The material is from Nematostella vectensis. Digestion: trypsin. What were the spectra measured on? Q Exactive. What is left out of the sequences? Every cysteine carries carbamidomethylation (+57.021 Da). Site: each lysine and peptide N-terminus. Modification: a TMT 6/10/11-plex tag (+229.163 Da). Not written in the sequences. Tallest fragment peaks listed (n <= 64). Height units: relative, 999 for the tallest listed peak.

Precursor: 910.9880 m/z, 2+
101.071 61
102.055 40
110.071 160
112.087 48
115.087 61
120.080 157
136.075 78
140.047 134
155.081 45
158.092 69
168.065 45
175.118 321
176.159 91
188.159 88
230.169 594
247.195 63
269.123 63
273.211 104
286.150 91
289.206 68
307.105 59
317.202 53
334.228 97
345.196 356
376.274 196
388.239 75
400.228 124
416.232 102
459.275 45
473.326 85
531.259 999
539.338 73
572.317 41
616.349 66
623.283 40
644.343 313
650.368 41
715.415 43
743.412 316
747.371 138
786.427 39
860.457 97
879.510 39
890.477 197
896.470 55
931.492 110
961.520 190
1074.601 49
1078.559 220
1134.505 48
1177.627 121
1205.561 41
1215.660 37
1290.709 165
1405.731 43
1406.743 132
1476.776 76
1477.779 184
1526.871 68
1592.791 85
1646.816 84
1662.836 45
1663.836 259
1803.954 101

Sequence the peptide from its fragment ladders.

The precursor's neutral mass is 1819.961 Da, given m/z 910.9880 and charge 2+.

Series: y; read from: C-terminus; start: water plus a proton (19.018):
y1 175.118: +156.100 = R
y? 747.371: +572.253 = residues left unassigned
y? 860.457: +113.086 = L/I
y? 931.492: +71.035 = A
y? 1078.559: +147.067 = F
y? 1177.627: +99.068 = V
y? 1290.709: +113.082 = L/I
y? 1405.731: +115.022 = D
y? 1476.776: +71.045 = A
The last y ion falls 344.19 short of MH+, which corresponds to D with the terminal +229.16

b ions: N-terminus first, starting mass one proton (1.007):
b1 345.196: +344.189 = D with the terminal +229.16
b2 416.232: +71.036 = A
b3 531.259: +115.027 = D
b4 644.343: +113.084 = L/I
b5 743.412: +99.069 = V
b6 890.477: +147.065 = F
b7 961.520: +71.043 = A
b8 1074.601: +113.081 = L/I

Putting the steps together: DADLVFAL[572.253]R. This is not a full sequence. Any L could be I.

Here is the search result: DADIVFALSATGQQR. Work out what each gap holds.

572.253: SATGQQ, 572.255 by calculation
Calculated mass 1819.963 Da; observed 1819.961 Da.

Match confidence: firm, 99%
Fragment ions: 175.118 [y1+ +R], 747.371 [y7+], 860.457 [y8+ +L], 931.492 [y9+ +A], 1078.559 [y10+ +F], 1177.627 [y11+ +V], 1290.709 [y12+ +I], 1405.731 [y13+ +D], 1476.776 [y14+ +A], 345.196 [b1+ +D], 416.232 [b2+ +A], 531.259 [b3+ +D], 644.343 [b4+ +I], 743.412 [b5+ +V], 890.477 [b6+ +F], 961.520 [b7+ +A], 1074.601 [b8+ +L], 158.092 [y1-NH3+], 286.150 [y2-NH3+], 317.202 [a1+], 388.239 [a2+], 616.349 [a4+], 715.415 [a5+], 101.071 [Imm-Q], 112.087 [Imm-R-NH3], 120.080 [Imm-F], 230.169 [tag ion]